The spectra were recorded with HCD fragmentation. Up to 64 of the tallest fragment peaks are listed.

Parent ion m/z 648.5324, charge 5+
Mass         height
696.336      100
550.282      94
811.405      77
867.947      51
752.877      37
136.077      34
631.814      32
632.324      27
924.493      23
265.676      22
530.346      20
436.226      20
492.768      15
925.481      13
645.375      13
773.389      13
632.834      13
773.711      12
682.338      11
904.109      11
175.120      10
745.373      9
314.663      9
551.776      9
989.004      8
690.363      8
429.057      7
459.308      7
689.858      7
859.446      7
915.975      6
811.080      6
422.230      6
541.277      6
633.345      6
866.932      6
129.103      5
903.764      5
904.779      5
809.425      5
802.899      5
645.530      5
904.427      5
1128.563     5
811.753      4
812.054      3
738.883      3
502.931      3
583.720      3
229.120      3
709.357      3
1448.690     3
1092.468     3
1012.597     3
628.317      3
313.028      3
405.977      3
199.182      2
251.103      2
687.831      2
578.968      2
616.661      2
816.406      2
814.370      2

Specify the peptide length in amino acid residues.
The peptide has 28 residues.

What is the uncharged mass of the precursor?
Taking the proton mass 1.00728 off the m/z and then multiplying by 5 gives 3237.626 Da.

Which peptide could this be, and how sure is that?
RRAEDGSVIDYELIDQDARDLYDAGVKR
Confidence: almost certain, 99%
Alternative assignments: none found

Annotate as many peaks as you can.
Y immonium at 136.077 | y1 at 175.120 | b6^3 at 229.120 | y5^2 at 265.676 | b5^2 at 314.663 | b8^2 at 436.226 | y4 at 459.308 | b9^2 at 492.768 | y13^3 at 502.931 | y5 at 530.346 | y14^3 at 541.277 | b10^2 at 550.282 | y15^3 at 578.968 | y16^3 at 616.661 | b5 at 628.317 | b11^2 at 631.814 | y6 at 645.375 | b12-NH3^2 at 687.831 | y12^2 at 689.858 | y12^2 iso1 at 690.363 | b12^2 at 696.336 | y13-NH3^2 at 745.373 | b13^2 at 752.877 | b20^3 at 773.389 | y14-NH3^2 at 802.899 | b14^2 at 809.425 | b21^3 at 811.080 | y14^2 at 811.405 | y15-NH3^2 at 859.446 | b15^2 at 866.932 | y15^2 at 867.947 | b23^3 at 903.764 | y16-NH3^2 at 915.975 | y16^2 at 924.493 | y17^2 at 989.004